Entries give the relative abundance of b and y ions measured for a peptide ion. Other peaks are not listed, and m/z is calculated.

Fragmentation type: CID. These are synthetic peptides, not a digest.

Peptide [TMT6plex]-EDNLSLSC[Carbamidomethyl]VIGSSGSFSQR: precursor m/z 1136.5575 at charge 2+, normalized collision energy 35
359.213 : 129 [b1]
474.240 : 741 [b2]
537.278 : 32 [y4]
588.283 : 483 [b3]
624.310 : 129 [y5]
681.331 : 129 [y6]
701.367 : 387 [b4]
768.363 : 161 [y7]
788.399 : 419 [b5]
855.396 : 193 [y8]
901.483 : 322 [b6]
912.417 : 999 [y9]
988.515 : 258 [b7]
1025.501 : 516 [y10]
1124.569 : 97 [y11]
1148.546 : 193 [b8]
1247.614 : 451 [b9]
1284.600 : 290 [y12]
1360.698 : 612 [b10]
1371.632 : 709 [y13]
1417.719 : 161 [b11]
1484.716 : 354 [y14]
1504.751 : 97 [b12]
1571.748 : 516 [y15]
1648.805 : 32 [b14]
1684.832 : 258 [y16]
1798.875 : 741 [y17]
1882.905 : 32 [b16]
1913.902 : 161 [y18]

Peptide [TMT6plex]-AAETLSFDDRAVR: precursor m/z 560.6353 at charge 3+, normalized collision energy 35
175.119 : 90 [y1]
274.187 : 30 [y2]
301.207 : 60 [b1]
308.680 : 999 [y5++]
345.224 : 120 [y3]
366.193 : 30 [y6++]
372.244 : 50 [b2]
439.728 : 50 [y7++]
483.244 : 80 [y8++]
501.326 : 240 [y4]
539.786 : 330 [y9++]
602.335 : 240 [b4]
616.353 : 240 [y5]
654.831 : 30 [y11++]
668.341 : 120 [b10++]
690.349 : 80 [y12++]
703.859 : 260 [b11++]
715.419 : 190 [b5]
731.379 : 30 [y6]
753.393 : 689 [b12++]
802.451 : 90 [b6]
949.519 : 80 [b7]
965.480 : 30 [y8]
1064.546 : 310 [b8]
1179.612 : 130 [y10]

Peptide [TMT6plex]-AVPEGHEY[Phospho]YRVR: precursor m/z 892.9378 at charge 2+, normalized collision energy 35
274.187 : 20 [y2]
301.207 : 410 [b1]
400.276 : 999 [b2]
430.288 : 20 [y3]
475.251 : 250 [b7++]
497.328 : 20 [b3]
551.745 : 10 [y7++]
580.256 : 60 [y8++]
593.352 : 80 [y4]
626.371 : 450 [b4]
644.777 : 90 [y9++]
678.297 : 40 [b9++]
683.393 : 110 [b5]
693.304 : 400 [y10++]
742.838 : 320 [y11++]
756.348 : 70 [b10++]
805.882 : 110 [b11++]
820.451 : 180 [b6]
836.381 : 729 [y5]
949.494 : 280 [b7]
965.424 : 100 [y6]
1102.483 : 100 [y7]
1159.504 : 460 [y8]
1192.524 : 30 [b8]
1288.547 : 410 [y9]
1355.587 : 20 [b9]
1385.600 : 719 [y10]
1484.668 : 70 [y11]
1511.688 : 10 [b10]
1610.757 : 60 [b11]

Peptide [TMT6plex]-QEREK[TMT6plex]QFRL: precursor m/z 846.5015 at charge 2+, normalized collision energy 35
358.229 : 40 [b1]
435.271 : 10 [y3]
487.271 : 110 [b2]
563.330 : 10 [y4]
565.340 : 10 [b5++]
603.369 : 110 [y7++]
629.369 : 30 [b6++]
643.372 : 60 [b3]
667.891 : 20 [y8++]
702.904 : 80 [b7++]
772.415 : 360 [b4]
780.954 : 999 [b8++]
920.588 : 180 [y5]
1049.630 : 50 [y6]
1129.673 : 20 [b5]
1205.732 : 60 [y7]
1257.732 : 20 [b6]
1404.800 : 40 [b7]

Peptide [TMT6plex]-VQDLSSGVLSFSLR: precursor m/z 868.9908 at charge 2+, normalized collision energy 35
329.239 : 150 [b1]
375.235 : 20 [y3]
457.297 : 130 [b2]
522.303 : 40 [y4]
572.324 : 999 [b3]
609.336 : 80 [y5]
685.408 : 160 [b4]
722.420 : 80 [y6]
772.440 : 120 [b5]
821.488 : 30 [y7]
878.509 : 90 [y8]
916.494 : 110 [b7]
965.541 : 130 [y9]
1015.562 : 190 [b8]
1052.573 : 240 [y10]
1128.646 : 170 [b9]
1165.658 : 959 [y11]
1215.678 : 80 [b10]
1280.684 : 180 [y12]
1362.747 : 20 [b11]
1408.743 : 300 [y13]
1449.779 : 40 [b12]
1562.863 : 60 [b13]

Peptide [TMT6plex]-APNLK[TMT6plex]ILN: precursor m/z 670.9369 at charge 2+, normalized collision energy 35
301.207 : 370 [b1]
398.260 : 20 [b2]
491.826 : 370 [b5++]
512.303 : 70 [b3]
520.837 : 140 [y7++]
548.368 : 440 [b6++]
625.387 : 70 [b4]
716.487 : 90 [y4]
829.571 : 60 [y5]
943.614 : 30 [y6]
982.645 : 20 [b5]
1040.667 : 999 [y7]
1095.729 : 10 [b6]

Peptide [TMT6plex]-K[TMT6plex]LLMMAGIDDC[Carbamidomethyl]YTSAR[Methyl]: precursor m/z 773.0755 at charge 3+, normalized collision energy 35
260.172 : 20 [y2]
294.218 : 80 [b1++]
347.204 : 30 [y3]
350.760 : 190 [b2++]
386.176 : 20 [y6++]
407.302 : 599 [b3++]
443.690 : 20 [y7++]
448.251 : 70 [y4]
472.822 : 759 [b4++]
501.203 : 20 [y8++]
538.342 : 480 [b5++]
557.745 : 40 [y9++]
573.861 : 709 [b6++]
586.256 : 40 [y10++]
587.428 : 70 [b1]
602.372 : 999 [b7++]
611.315 : 90 [y5]
621.775 : 30 [y11++]
658.914 : 410 [b8++]
687.295 : 80 [y12++]
700.512 : 110 [b2]
716.427 : 599 [b9++]
752.815 : 589 [y13++]
809.357 : 60 [y14++]
813.596 : 100 [b3]
853.956 : 100 [b11++]
865.899 : 30 [y15++]
886.372 : 330 [y7]
935.487 : 130 [b12++]
944.637 : 110 [b4]
986.011 : 60 [b13++]
1001.399 : 470 [y8]
1029.527 : 40 [b14++]
1065.046 : 50 [b15++]
1075.677 : 80 [b5]
1114.483 : 90 [y9]
1146.714 : 60 [b6]
1171.505 : 330 [y10]
1203.736 : 90 [b7]
1242.542 : 190 [y11]
1316.820 : 40 [b8]
1373.582 : 90 [y12]
1504.623 : 50 [y13]
1617.707 : 10 [y14]

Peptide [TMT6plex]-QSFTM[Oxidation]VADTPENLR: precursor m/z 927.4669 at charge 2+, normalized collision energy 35
628.341 : 133 [y5]
729.389 : 999 [y6]
1125.545 : 533 [b8]
1226.592 : 67 [b9]

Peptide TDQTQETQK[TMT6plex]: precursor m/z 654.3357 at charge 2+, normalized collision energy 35
217.082 : 20 [b2]
345.140 : 110 [b3]
376.276 : 829 [y1]
431.745 : 10 [y5++]
446.188 : 210 [b4]
482.269 : 50 [y6++]
504.334 : 599 [y2]
546.298 : 460 [y7++]
574.247 : 300 [b5]
603.812 : 80 [y8++]
605.382 : 999 [y3]
703.289 : 340 [b6]
734.425 : 919 [y4]
804.337 : 220 [b7]
862.483 : 450 [y5]
932.396 : 290 [b8]
963.531 : 390 [y6]
1091.589 : 10 [y7]

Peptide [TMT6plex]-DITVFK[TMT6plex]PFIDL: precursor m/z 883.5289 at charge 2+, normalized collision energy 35
345.197 : 80 [b1]
458.281 : 50 [b2]
559.329 : 80 [b3]
581.865 : 260 [b6++]
604.334 : 50 [y5]
630.392 : 30 [b7++]
658.397 : 90 [b4]
703.926 : 230 [b8++]
760.468 : 190 [b9++]
805.466 : 90 [b5]
817.982 : 999 [b10++]
961.592 : 70 [y6]
1108.660 : 110 [y7]
1162.724 : 120 [b6]
1207.729 : 40 [y8]
1308.776 : 70 [y9]
1421.861 : 30 [y10]

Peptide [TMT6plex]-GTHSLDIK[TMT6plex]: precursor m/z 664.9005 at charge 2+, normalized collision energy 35
287.192 : 30 [b1]
359.239 : 20 [y4++]
376.276 : 170 [y1]
388.239 : 80 [b2]
471.285 : 30 [y6++]
489.360 : 999 [y2]
521.808 : 10 [y7++]
525.298 : 170 [b3]
604.387 : 130 [y3]
612.330 : 110 [b4]
717.471 : 130 [y4]
725.414 : 80 [b5]
804.503 : 200 [y5]
840.441 : 939 [b6]
941.562 : 120 [y6]
953.525 : 90 [b7]
1042.609 : 40 [y7]

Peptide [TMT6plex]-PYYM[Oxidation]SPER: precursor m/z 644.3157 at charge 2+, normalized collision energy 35
327.223 : 23 [b1]
401.214 : 65 [y3]
481.208 : 11 [y7++]
488.246 : 199 [y4]
490.286 : 134 [b2]
635.282 : 999 [y5]
653.350 : 157 [b3]
798.345 : 92 [y6]
800.385 : 138 [b4]
887.417 : 237 [b5]
961.408 : 100 [y7]
1113.512 : 333 [b7]

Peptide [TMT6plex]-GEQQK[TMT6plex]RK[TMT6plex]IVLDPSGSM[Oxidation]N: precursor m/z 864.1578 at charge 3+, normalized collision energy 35
544.293 : 50 [b3]
608.234 : 130 [y6]
723.261 : 10 [y7]
828.530 : 20 [b8++]
878.064 : 20 [b9++]
934.606 : 30 [b10++]
935.414 : 10 [y9]
992.120 : 999 [b11++]